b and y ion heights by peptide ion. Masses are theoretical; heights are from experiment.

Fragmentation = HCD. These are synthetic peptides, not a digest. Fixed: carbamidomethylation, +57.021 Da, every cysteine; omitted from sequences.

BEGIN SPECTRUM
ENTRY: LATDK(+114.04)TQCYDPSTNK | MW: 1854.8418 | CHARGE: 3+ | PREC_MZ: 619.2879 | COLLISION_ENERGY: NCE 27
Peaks
'147.113': 50 y1
'185.128': 310 b2
'261.156': 80 y2
'273.648': 70 y5 2+
'286.176': 30 b3
'331.161': 20 y6 2+
'362.203': 40 y3
'449.235': 60 y4
'492.708': 60 y8 2+
'546.288': 1000 y5
'556.737': 20 y9 2+
'607.261': 30 y10 2+
'643.341': 60 b5
'655.788': 30 b10 2+
'661.315': 290 y6
'728.330': 150 y11 2+
'744.389': 40 b6
'785.844': 60 y12 2+
'824.378': 290 y7
'836.368': 490 y13 2+
'871.886': 200 y14 2+
'984.409': 340 y8
'1032.478': 20 b8
'1112.468': 80 y9
'1213.515': 110 y10
'1310.568': 20 b10
END SPECTRUM

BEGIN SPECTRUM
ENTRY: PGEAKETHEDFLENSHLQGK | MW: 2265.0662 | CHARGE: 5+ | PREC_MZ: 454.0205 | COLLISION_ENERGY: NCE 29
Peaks
'147.113': 270 y1
'155.081': 230 b2
'204.134': 370 y2
'284.124': 320 b3
'291.672': 140 y5 2+
'332.193': 200 y3
'335.188': 110 y6 2+
'355.161': 190 b4
'357.177': 50 b7 2+
'365.496': 490 b10 3+
'392.209': 220 y7 2+
'414.519': 90 b11 3+
'425.706': 240 b8 2+
'445.277': 260 y4
'456.730': 270 y8 2+
'490.228': 190 b9 2+
'513.272': 210 y9 2+
'518.583': 50 y13 3+
'547.741': 1000 b10 2+
'586.807': 90 y10 2+
'595.280': 50 y15 3+
'621.275': 640 b11 2+
'644.320': 50 y11 2+
'669.368': 180 y6
'677.817': 150 b12 2+
'708.841': 60 y12 2+
'783.411': 210 y7
'842.876': 40 b15 2+
'850.405': 50 b8
'912.453': 150 y8
'1025.537': 50 y9
END SPECTRUM

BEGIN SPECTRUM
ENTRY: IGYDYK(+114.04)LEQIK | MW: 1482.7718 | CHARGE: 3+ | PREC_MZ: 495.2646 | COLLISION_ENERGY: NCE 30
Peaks
'147.113': 430 y1
'171.113': 270 b2
'260.197': 290 y2
'315.695': 30 y5 2+
'334.176': 60 b3
'388.255': 230 y3
'427.706': 10 b6 2+
'436.764': 160 y6 2+
'449.203': 220 b4
'517.298': 620 y4
'518.295': 590 y7 2+
'575.809': 170 y8 2+
'612.266': 60 b5
'630.382': 1000 y5
'657.340': 320 y9 2+
'685.851': 290 y10 2+
'854.404': 60 b6
'872.520': 210 y6
'1035.583': 110 y7
'1150.610': 140 y8
'1224.589': 30 b9
END SPECTRUM

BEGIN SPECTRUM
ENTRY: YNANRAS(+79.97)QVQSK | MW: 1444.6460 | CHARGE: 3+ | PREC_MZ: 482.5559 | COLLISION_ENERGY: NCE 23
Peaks
'234.145': 20 y2
'278.114': 240 b2
'310.151': 10 b5 2+
'349.151': 20 b3
'362.203': 20 y3
'461.272': 20 y4
'492.237': 20 y8 2+
'549.259': 170 y9 2+
'584.777': 1000 y10 2+
'589.330': 20 y5
'641.799': 600 y11 2+
'756.329': 10 y6
END SPECTRUM

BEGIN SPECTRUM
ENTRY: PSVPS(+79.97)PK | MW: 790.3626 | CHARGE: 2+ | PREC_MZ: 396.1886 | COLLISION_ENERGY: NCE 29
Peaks
'147.113': 320 y1
'185.092': 540 b2
'244.166': 1000 y2
'284.160': 190 b3
'411.164': 60 y3
'508.217': 470 y4
'607.285': 170 y5
'694.317': 500 y6
END SPECTRUM

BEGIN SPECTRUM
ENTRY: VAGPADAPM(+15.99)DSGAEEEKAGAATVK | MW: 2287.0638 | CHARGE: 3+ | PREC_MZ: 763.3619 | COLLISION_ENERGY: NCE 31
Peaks
'147.113': 90 y1
'171.113': 120 b2
'228.134': 60 b3
'246.181': 60 y2
'325.187': 10 b4
'347.229': 50 y3
'373.232': 10 y8 2+
'396.224': 20 b5
'418.266': 50 y4
'437.753': 10 y9 2+
'489.303': 20 y5
'511.251': 20 b6
'546.325': 110 y6
'566.796': 20 y11 2+
'582.288': 30 b7
'602.314': 10 y12 2+
'617.362': 140 y7
'630.825': 40 y13 2+
'674.341': 100 y14 2+
'731.855': 60 y15 2+
'745.457': 80 y8
'805.372': 60 y16 2+
'853.899': 1000 y17 2+
'874.499': 70 y9
'889.417': 260 y18 2+
'946.931': 180 y19 2+
'982.449': 100 y20 2+
'1003.542': 60 y10
'1030.976': 40 y21 2+
'1059.486': 60 y22 2+
'1095.005': 20 y23 2+
'1132.584': 70 y11
'1203.622': 20 y12
'1260.643': 60 y13
'1347.675': 50 y14
'1462.702': 50 y15
'1706.790': 20 y17
END SPECTRUM

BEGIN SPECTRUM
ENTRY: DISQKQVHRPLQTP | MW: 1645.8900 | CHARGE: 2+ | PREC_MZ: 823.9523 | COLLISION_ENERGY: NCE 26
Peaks
'217.118': 20 y2
'229.118': 70 b2
'316.150': 20 b3
'345.177': 10 y3
'444.209': 40 b4
'555.314': 200 y5
'572.304': 40 b5
'602.352': 90 y10 2+
'651.867': 40 b11 2+
'666.381': 70 y11 2+
'700.362': 90 b6
'709.897': 210 y12 2+
'711.415': 210 y6
'715.897': 340 b12 2+
'766.421': 1000 b13 2+
'799.431': 110 b7
'848.474': 270 y7
'936.490': 130 b8
'947.542': 130 y8
'1075.601': 160 y9
'1092.591': 190 b9
'1203.696': 50 y10
'1302.728': 20 b11
END SPECTRUM